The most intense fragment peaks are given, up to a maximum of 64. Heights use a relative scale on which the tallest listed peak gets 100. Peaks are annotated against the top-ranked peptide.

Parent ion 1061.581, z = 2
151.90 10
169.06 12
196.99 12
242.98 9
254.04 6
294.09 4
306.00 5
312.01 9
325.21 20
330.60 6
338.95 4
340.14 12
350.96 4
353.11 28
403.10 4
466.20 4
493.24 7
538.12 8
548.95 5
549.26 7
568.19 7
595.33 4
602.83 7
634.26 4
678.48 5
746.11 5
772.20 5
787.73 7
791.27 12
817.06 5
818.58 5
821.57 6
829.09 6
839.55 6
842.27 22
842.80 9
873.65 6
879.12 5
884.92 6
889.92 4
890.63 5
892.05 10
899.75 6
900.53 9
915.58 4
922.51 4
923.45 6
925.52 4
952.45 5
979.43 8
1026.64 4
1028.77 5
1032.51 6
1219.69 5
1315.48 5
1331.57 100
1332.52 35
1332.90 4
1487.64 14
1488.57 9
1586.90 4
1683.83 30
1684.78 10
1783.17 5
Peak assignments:
  772.20 y8
  1331.57 y13
  1487.64 y15
  1683.83 y17
  842.27 y17²⁺
  892.05 y18²⁺
  242.98 b2
  340.14 b3
  791.27 b8
  312.01 a3
  1332.52 y13 M+1
  1488.57 y15 M+1
  1684.78 y17 M+1
Putative IDs:
  LEPVPVGVPGELYLGGEGLAR, fairly confident, 90%
Elemental formula: C97H156N24O29
Share of listed intensity explained: 45%
Cleavages seen: 6 of 20
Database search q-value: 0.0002
Neutral mass: 2121.147 Da

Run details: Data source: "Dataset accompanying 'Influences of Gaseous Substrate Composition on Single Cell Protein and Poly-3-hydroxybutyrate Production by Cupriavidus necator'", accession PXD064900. Source species: Cupriavidus necator H16. Cell lysis and trypsin digestion by pressure cycling; nanoLC 240 min on Ultimate 3000 with Orbitrap Fusion Lumos, data-dependent OT-IT acquisition; label-free quantification in Proteome Discoverer. Digestion protease: trypsin. The experiment used Orbitrap Fusion Lumos as its mass spectrometer. Fragment tolerance: 0.5 m/z.